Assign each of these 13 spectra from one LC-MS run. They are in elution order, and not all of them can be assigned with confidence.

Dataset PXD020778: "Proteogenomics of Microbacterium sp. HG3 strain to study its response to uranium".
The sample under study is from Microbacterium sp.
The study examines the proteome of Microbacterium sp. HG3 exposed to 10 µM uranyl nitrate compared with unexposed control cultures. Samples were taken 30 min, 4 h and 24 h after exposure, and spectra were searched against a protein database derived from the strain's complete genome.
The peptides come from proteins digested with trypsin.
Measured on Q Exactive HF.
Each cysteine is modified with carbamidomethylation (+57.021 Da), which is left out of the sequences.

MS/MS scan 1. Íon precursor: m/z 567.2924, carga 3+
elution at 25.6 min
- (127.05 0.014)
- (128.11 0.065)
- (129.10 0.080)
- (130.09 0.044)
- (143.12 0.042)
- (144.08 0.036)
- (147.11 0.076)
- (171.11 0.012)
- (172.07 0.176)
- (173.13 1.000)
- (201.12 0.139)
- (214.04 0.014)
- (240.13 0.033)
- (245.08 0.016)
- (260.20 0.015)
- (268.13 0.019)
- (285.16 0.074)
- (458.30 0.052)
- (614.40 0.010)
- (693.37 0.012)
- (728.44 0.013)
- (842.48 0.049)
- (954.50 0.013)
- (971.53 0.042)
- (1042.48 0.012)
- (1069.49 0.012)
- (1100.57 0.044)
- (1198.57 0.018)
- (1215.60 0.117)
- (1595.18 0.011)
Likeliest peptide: SLNGIDEENNRPTLK - 0.99
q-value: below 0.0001
Assignments:
- (127.05 0.014) "unassigned"
- (128.11 0.065) "unassigned"
- (129.10 0.080) "y1-H2O"
- (130.09 0.044) "y1-NH3"
- (143.12 0.042) "internal GI-CO"
- (144.08 0.036) "internal NG-CO"
- (147.11 0.076) "y1"
- (171.11 0.012) "internal GI"
- (172.07 0.176) "internal NG"
- (173.13 1.000) "a2"
- (201.12 0.139) "b2"
- (214.04 0.014) "unassigned"
- (240.13 0.033) "unassigned"
- (245.08 0.016) "internal DE"
- (260.20 0.015) "y2"
- (268.13 0.019) "unassigned"
- (285.16 0.074) "internal LNG"
- (458.30 0.052) "y4"
- (614.40 0.010) "y5"
- (693.37 0.012) "unassigned"
- (728.44 0.013) "y6"
- (842.48 0.049) "y7"
- (954.50 0.013) "y8-NH3"
- (971.53 0.042) "y8"
- (1042.48 0.012) "unassigned"
- (1069.49 0.012) "unassigned"
- (1100.57 0.044) "y9"
- (1198.57 0.018) "y10-NH3"
- (1215.60 0.117) "y10"
- (1595.18 0.011) "unassigned"

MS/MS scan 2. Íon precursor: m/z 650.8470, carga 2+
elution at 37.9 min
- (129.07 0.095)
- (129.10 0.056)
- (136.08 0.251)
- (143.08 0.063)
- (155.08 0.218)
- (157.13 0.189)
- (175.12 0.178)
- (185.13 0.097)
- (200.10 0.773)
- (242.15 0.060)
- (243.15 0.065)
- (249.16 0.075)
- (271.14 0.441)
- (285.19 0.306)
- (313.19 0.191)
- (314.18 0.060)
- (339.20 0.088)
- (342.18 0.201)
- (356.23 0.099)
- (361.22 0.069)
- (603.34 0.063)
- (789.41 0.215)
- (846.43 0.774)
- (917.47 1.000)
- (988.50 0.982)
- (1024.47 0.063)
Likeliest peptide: AGAIAAGGELESVR - 0.99
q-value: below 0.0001
Assignments:
- (129.07 0.095) "b2"
- (129.10 0.056) "unassigned"
- (136.08 0.251) "unassigned"
- (143.08 0.063) "internal AA"
- (155.08 0.218) "unassigned"
- (157.13 0.189) "internal AI-CO"
- (175.12 0.178) "y1"
- (185.13 0.097) "internal AI"
- (200.10 0.773) "b3"
- (242.15 0.060) "internal GAI"
- (243.15 0.065) "unassigned"
- (249.16 0.075) "unassigned"
- (271.14 0.441) "unassigned"
- (285.19 0.306) "a4"
- (313.19 0.191) "b4"
- (314.18 0.060) "unassigned"
- (339.20 0.088) "unassigned"
- (342.18 0.201) "unassigned"
- (356.23 0.099) "unassigned"
- (361.22 0.069) "y3"
- (603.34 0.063) "y5"
- (789.41 0.215) "y7"
- (846.43 0.774) "y8"
- (917.47 1.000) "y9"
- (988.50 0.982) "y10"
- (1024.47 0.063) "unassigned"

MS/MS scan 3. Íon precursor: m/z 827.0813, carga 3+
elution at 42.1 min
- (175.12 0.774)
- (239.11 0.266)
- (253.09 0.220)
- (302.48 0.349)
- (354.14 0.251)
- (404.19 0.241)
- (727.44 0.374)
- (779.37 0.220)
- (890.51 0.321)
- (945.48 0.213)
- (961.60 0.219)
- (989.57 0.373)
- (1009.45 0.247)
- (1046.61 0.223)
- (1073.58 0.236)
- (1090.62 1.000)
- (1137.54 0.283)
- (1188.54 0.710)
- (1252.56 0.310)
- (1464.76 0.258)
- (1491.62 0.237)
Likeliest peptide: RLGVTTVYVTHDQTEALTM[+15.9949]GDR - 0.90
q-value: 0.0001
Assignments:
- (175.12 0.774) "y1"
- (239.11 0.266) "internal TH"
- (253.09 0.220) "internal HD"
- (302.48 0.349) "unassigned"
- (354.14 0.251) "internal THD"
- (404.19 0.241) "unassigned"
- (727.44 0.374) "b7"
- (779.37 0.220) "y7"
- (890.51 0.321) "b8"
- (945.48 0.213) "unassigned"
- (961.60 0.219) "unassigned"
- (989.57 0.373) "b9"
- (1009.45 0.247) "y9"
- (1046.61 0.223) "unassigned"
- (1073.58 0.236) "b10-NH3"
- (1090.62 1.000) "b10"
- (1137.54 0.283) "y10"
- (1188.54 0.710) "unassigned"
- (1252.56 0.310) "y11"
- (1464.76 0.258) "unassigned"
- (1491.62 0.237) "unassigned"

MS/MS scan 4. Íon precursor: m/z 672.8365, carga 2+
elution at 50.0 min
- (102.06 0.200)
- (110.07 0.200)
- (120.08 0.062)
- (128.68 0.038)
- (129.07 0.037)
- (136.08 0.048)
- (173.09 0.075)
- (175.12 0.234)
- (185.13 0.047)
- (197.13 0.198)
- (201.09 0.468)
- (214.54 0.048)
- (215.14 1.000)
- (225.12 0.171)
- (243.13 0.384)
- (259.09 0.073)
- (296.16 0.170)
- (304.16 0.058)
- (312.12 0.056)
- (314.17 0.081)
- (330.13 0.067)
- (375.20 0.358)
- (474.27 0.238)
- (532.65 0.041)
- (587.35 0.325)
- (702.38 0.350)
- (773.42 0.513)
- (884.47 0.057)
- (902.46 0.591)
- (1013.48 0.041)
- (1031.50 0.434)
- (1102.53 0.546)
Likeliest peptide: ELAEEADLVAER - 0.99
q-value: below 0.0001
Assignments:
- (102.06 0.200) "a1"
- (110.07 0.200) "unassigned"
- (120.08 0.062) "unassigned"
- (128.68 0.038) "unassigned"
- (129.07 0.037) "unassigned"
- (136.08 0.048) "unassigned"
- (173.09 0.075) "internal AE-CO"
- (175.12 0.234) "y1"
- (185.13 0.047) "internal LA"
- (197.13 0.198) "unassigned"
- (201.09 0.468) "internal AE"
- (214.54 0.048) "unassigned"
- (215.14 1.000) "a2"
- (225.12 0.171) "b2-H2O"
- (243.13 0.384) "b2"
- (259.09 0.073) "internal EE"
- (296.16 0.170) "b3-H2O"
- (304.16 0.058) "y2"
- (312.12 0.056) "internal AEE-H2O"
- (314.17 0.081) "b3"
- (330.13 0.067) "internal AEE"
- (375.20 0.358) "y3"
- (474.27 0.238) "y4"
- (532.65 0.041) "unassigned"
- (587.35 0.325) "y5"
- (702.38 0.350) "y6"
- (773.42 0.513) "y7"
- (884.47 0.057) "unassigned"
- (902.46 0.591) "y8"
- (1013.48 0.041) "y9-H2O"
- (1031.50 0.434) "y9"
- (1102.53 0.546) "y10"

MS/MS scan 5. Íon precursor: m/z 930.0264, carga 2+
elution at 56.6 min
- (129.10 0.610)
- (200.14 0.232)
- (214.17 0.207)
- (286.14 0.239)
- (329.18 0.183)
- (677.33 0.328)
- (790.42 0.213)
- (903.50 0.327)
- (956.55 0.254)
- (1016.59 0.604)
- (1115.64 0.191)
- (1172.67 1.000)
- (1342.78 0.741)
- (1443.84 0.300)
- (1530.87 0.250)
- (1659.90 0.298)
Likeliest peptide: AKESTGLGVLLITHYTR - 0.99
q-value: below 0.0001
Assignments:
- (129.10 0.610) "unassigned"
- (200.14 0.232) "b2"
- (214.17 0.207) "unassigned"
- (286.14 0.239) "unassigned"
- (329.18 0.183) "b3"
- (677.33 0.328) "y5"
- (790.42 0.213) "y6"
- (903.50 0.327) "y7"
- (956.55 0.254) "b10"
- (1016.59 0.604) "y8"
- (1115.64 0.191) "y9"
- (1172.67 1.000) "y10"
- (1342.78 0.741) "y12"
- (1443.84 0.300) "y13"
- (1530.87 0.250) "y14"
- (1659.90 0.298) "y15"

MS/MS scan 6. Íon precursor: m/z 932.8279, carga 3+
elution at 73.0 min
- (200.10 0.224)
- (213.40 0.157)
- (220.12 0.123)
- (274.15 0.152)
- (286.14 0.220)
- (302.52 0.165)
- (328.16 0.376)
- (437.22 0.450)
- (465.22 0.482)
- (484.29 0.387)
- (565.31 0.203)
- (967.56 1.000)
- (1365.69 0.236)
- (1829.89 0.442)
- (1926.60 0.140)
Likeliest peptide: AQQHPDGLIDLSVGSPVDPTPDIIRR - 0.60
Assignments:
- (200.10 0.224) "b2"
- (213.40 0.157) "unassigned"
- (220.12 0.123) "unassigned"
- (274.15 0.152) "unassigned"
- (286.14 0.220) "internal DGL"
- (302.52 0.165) "unassigned"
- (328.16 0.376) "b3"
- (437.22 0.450) "a4"
- (465.22 0.482) "b4"
- (484.29 0.387) "y8++"
- (565.31 0.203) "unassigned"
- (967.56 1.000) "y8"
- (1365.69 0.236) "unassigned"
- (1829.89 0.442) "b18"
- (1926.60 0.140) "unassigned"

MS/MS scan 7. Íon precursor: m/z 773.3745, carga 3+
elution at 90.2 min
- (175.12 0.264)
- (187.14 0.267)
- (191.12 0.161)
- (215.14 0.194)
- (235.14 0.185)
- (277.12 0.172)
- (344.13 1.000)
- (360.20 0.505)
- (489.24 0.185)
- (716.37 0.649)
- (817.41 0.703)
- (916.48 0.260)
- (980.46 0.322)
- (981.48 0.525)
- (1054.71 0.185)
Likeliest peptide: VYENDDLPLPMDVTGAVEGQR - 0.90
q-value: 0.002
Assignments:
- (175.12 0.264) "y1"
- (187.14 0.267) "unassigned"
- (191.12 0.161) "unassigned"
- (215.14 0.194) "unassigned"
- (235.14 0.185) "a2"
- (277.12 0.172) "unassigned"
- (344.13 1.000) "internal PMD"
- (360.20 0.505) "y3"
- (489.24 0.185) "y4"
- (716.37 0.649) "y7"
- (817.41 0.703) "y8"
- (916.48 0.260) "y9"
- (980.46 0.322) "unassigned"
- (981.48 0.525) "unassigned"
- (1054.71 0.185) "unassigned"

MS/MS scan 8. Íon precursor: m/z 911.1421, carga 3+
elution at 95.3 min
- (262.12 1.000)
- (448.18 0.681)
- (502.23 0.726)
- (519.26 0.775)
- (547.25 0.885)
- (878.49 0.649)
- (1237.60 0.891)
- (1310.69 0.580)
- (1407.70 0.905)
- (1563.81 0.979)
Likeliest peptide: ADGGFVVPTGPGLGVAVDEDAIKEYVR - 0.60
Assignments:
- (262.12 1.000) "internal GGF"
- (448.18 0.681) "b5"
- (502.23 0.726) "unassigned"
- (519.26 0.775) "a6"
- (547.25 0.885) "b6"
- (878.49 0.649) "y7"
- (1237.60 0.891) "y10"
- (1310.69 0.580) "unassigned"
- (1407.70 0.905) "y12"
- (1563.81 0.979) "y14"

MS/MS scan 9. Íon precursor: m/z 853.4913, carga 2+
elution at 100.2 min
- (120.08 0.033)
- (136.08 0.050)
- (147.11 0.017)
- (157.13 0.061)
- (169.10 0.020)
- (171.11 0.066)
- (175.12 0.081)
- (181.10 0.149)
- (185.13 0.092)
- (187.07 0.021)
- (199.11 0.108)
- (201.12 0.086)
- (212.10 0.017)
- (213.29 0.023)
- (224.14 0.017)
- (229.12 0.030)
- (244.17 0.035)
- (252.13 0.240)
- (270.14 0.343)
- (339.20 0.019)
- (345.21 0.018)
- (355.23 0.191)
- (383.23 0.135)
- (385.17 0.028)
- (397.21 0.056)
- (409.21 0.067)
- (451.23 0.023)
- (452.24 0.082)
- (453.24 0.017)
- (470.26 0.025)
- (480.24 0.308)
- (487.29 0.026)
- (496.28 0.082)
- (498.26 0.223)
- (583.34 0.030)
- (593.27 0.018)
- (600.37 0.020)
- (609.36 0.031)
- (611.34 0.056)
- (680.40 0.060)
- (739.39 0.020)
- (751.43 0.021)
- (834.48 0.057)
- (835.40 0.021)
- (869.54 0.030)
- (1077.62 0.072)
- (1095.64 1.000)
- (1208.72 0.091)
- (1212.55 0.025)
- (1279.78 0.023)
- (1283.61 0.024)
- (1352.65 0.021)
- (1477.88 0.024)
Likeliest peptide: DLPTAIPEGLVIAATPK - 0.99
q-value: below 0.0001
Assignments:
- (120.08 0.033) "unassigned"
- (136.08 0.050) "unassigned"
- (147.11 0.017) "y1"
- (157.13 0.061) "internal AI-CO"
- (169.10 0.020) "unassigned"
- (171.11 0.066) "internal GL"
- (175.12 0.081) "unassigned"
- (181.10 0.149) "internal PT-H2O"
- (185.13 0.092) "internal AI"
- (187.07 0.021) "internal EG"
- (199.11 0.108) "internal PT"
- (201.12 0.086) "a2"
- (212.10 0.017) "unassigned"
- (213.29 0.023) "unassigned"
- (224.14 0.017) "unassigned"
- (229.12 0.030) "b2"
- (244.17 0.035) "y2"
- (252.13 0.240) "internal PTA-H2O"
- (270.14 0.343) "internal PTA"
- (339.20 0.019) "unassigned"
- (345.21 0.018) "y3"
- (355.23 0.191) "internal VIAA"
- (383.23 0.135) "internal LPTA"
- (385.17 0.028) "unassigned"
- (397.21 0.056) "internal IPEG"
- (409.21 0.067) "b4-H2O"
- (451.23 0.023) "unassigned"
- (452.24 0.082) "unassigned"
- (453.24 0.017) "unassigned"
- (470.26 0.025) "y5-NH3"
- (480.24 0.308) "b5-H2O"
- (487.29 0.026) "y5"
- (496.28 0.082) "internal PEGLV"
- (498.26 0.223) "b5"
- (583.34 0.030) "y6-NH3"
- (593.27 0.018) "unassigned"
- (600.37 0.020) "y6"
- (609.36 0.031) "internal PEGLVI"
- (611.34 0.056) "b6"
- (680.40 0.060) "unassigned"
- (739.39 0.020) "unassigned"
- (751.43 0.021) "unassigned"
- (834.48 0.057) "unassigned"
- (835.40 0.021) "unassigned"
- (869.54 0.030) "y9"
- (1077.62 0.072) "y11-H2O"
- (1095.64 1.000) "y11"
- (1208.72 0.091) "y12"
- (1212.55 0.025) "unassigned"
- (1279.78 0.023) "unassigned"
- (1283.61 0.024) "unassigned"
- (1352.65 0.021) "unassigned"
- (1477.88 0.024) "y15"

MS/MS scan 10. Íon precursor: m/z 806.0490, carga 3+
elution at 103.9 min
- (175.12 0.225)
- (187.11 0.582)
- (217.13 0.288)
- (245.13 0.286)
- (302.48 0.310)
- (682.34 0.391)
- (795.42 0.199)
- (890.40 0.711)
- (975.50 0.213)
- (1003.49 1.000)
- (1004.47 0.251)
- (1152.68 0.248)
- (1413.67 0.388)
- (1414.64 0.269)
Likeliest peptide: REFEEQAIPFMDQLYAAAMR - 0.45 or REFEEQALPFMDQLYAAAMR - 0.45
Assignments for the first candidate:
- (175.12 0.225) "y1"
- (187.11 0.582) "unassigned"
- (217.13 0.288) "internal PF-CO"
- (245.13 0.286) "internal PF"
- (302.48 0.310) "unassigned"
- (682.34 0.391) "y6"
- (795.42 0.199) "y7"
- (890.40 0.711) "b7"
- (975.50 0.213) "unassigned"
- (1003.49 1.000) "b8"
- (1004.47 0.251) "unassigned"
- (1152.68 0.248) "unassigned"
- (1413.67 0.388) "y12"
- (1414.64 0.269) "unassigned"

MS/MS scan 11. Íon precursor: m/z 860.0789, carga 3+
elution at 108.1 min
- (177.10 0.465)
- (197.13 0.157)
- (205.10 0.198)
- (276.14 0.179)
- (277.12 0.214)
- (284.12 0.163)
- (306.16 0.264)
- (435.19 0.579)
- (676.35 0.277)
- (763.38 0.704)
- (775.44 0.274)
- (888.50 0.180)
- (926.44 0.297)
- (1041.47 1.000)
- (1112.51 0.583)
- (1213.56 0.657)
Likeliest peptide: SAFEVGQGYEALLTADYSQIEMR - 0.80 or SAFQVGEGYEALLTADYSQIEMR - 0.10
Assignments for the first candidate:
- (177.10 0.465) "unassigned"
- (197.13 0.157) "unassigned"
- (205.10 0.198) "unassigned"
- (276.14 0.179) "unassigned"
- (277.12 0.214) "unassigned"
- (284.12 0.163) "unassigned"
- (306.16 0.264) "y2"
- (435.19 0.579) "b4"
- (676.35 0.277) "y5"
- (763.38 0.704) "y6"
- (775.44 0.274) "unassigned"
- (888.50 0.180) "unassigned"
- (926.44 0.297) "y7"
- (1041.47 1.000) "y8"
- (1112.51 0.583) "y9"
- (1213.56 0.657) "y10"

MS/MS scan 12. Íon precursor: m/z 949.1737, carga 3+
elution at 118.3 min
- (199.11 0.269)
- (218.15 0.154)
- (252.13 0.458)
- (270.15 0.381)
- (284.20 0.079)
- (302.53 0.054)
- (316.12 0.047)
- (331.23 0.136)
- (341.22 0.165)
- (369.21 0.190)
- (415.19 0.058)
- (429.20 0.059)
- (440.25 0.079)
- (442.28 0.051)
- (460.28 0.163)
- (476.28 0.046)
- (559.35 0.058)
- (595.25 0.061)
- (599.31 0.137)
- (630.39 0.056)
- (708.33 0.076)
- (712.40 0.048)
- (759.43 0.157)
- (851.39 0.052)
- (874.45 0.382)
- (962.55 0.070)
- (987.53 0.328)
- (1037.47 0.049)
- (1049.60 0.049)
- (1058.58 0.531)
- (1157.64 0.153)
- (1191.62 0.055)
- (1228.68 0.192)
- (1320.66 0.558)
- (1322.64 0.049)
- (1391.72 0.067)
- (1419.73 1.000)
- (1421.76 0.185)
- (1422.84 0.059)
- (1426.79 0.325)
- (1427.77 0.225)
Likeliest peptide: IAVWEILHNDEVPTAVAIDEAVELAK - 0.99
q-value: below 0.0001
Assignments:
- (199.11 0.269) "internal PT"
- (218.15 0.154) "y2"
- (252.13 0.458) "internal PTA-H2O"
- (270.15 0.381) "internal PTA"
- (284.20 0.079) "b3"
- (302.53 0.054) "unassigned"
- (316.12 0.047) "internal DEA"
- (331.23 0.136) "y3"
- (341.22 0.165) "unassigned"
- (369.21 0.190) "internal VPTA"
- (415.19 0.058) "internal DEAV"
- (429.20 0.059) "internal AIDE"
- (440.25 0.079) "internal PTAVA"
- (442.28 0.051) "unassigned"
- (460.28 0.163) "y4"
- (476.28 0.046) "unassigned"
- (559.35 0.058) "y5"
- (595.25 0.061) "unassigned"
- (599.31 0.137) "b5"
- (630.39 0.056) "y6"
- (708.33 0.076) "unassigned"
- (712.40 0.048) "b6"
- (759.43 0.157) "y7"
- (851.39 0.052) "unassigned"
- (874.45 0.382) "y8"
- (962.55 0.070) "b8"
- (987.53 0.328) "y9"
- (1037.47 0.049) "unassigned"
- (1049.60 0.049) "unassigned"
- (1058.58 0.531) "y10"
- (1157.64 0.153) "y11"
- (1191.62 0.055) "b10"
- (1228.68 0.192) "y12"
- (1320.66 0.558) "b11"
- (1322.64 0.049) "unassigned"
- (1391.72 0.067) "unassigned"
- (1419.73 1.000) "b12"
- (1421.76 0.185) "unassigned"
- (1422.84 0.059) "unassigned"
- (1426.79 0.325) "y14"
- (1427.77 0.225) "unassigned"

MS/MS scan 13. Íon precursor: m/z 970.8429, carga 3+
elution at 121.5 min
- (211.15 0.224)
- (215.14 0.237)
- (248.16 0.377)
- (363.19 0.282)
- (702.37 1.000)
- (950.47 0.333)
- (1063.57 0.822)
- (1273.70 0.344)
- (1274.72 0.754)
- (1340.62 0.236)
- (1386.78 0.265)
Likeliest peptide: LTIWMHPAIPLILAFDGATM[+15.9949]PEIDTK - 0.90
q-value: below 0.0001
Assignments:
- (211.15 0.224) "unassigned"
- (215.14 0.237) "b2"
- (248.16 0.377) "y2"
- (363.19 0.282) "y3"
- (702.37 1.000) "y6"
- (950.47 0.333) "b8"
- (1063.57 0.822) "b9"
- (1273.70 0.344) "b11"
- (1274.72 0.754) "unassigned"
- (1340.62 0.236) "y12"
- (1386.78 0.265) "b12"